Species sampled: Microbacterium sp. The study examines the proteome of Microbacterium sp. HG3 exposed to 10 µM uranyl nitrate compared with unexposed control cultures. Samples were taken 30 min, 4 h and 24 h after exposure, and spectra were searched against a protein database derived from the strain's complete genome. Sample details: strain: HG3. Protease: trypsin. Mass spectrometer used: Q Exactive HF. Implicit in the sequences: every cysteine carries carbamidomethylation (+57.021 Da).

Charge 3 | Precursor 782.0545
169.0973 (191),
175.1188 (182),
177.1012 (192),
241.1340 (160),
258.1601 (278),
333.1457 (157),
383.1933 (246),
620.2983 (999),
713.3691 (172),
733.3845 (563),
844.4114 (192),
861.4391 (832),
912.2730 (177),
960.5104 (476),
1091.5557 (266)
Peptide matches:
1. WVGEVAAPAVDASMVQLTSDAAR: probable
Mods: none
Molecular formula: C101H162N28O34S
Monoisotopic mass: 2343.1529 Da
Error: -4.8 ppm
Bonds covered: 7 of 22
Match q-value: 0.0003
Measured neutral mass: 2343.142 Da
Stretches of unproven order: W1-A7, P8-S13, T18-A22
Explained peaks:
169.0973 (191) int(AP),
175.1188 (182) y1,
177.1012 (192) n/a,
241.1340 (160) n/a,
258.1601 (278) a2,
333.1457 (157) n/a,
383.1933 (246) int(PAVD),
620.2983 (999) y6,
713.3691 (172) b7,
733.3845 (563) y7,
844.4114 (192) y8-NH3,
861.4391 (832) y8,
912.2730 (177) n/a,
960.5104 (476) y9,
1091.5557 (266) y10